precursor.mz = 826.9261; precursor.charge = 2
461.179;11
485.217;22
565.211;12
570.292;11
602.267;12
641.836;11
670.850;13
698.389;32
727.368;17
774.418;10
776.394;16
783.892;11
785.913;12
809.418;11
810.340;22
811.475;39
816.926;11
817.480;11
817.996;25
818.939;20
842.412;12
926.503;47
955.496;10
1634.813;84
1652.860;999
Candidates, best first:
1. C[Carbamidomethyl]KVN[Ammonia-loss]NKDLPSPIER (less likely, 25%)
2. C[Carbamidomethyl]KVNN[Ammonia-loss]KDLPSPIER (less likely, 10%)
The doubt is over which residue is modified.
Observed mass: 1651.838 Da
Ion assignments for the first candidate:
mz,ion
485.217,b4
698.389,y6
727.368,b6
811.475,y7
926.503,y8
1652.860,p

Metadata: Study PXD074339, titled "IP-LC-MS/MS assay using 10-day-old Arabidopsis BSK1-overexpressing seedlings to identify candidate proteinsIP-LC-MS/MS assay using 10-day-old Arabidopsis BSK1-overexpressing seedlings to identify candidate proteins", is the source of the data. The origin of the sample is Arabidopsis thaliana. Recorded for this sample: material: seedlings; time: 10 days; extract: anti-GFP immunoprecipitation. Digestion protease: trypsin. Instrument and fragmentation method: timsTOF Pro, CID.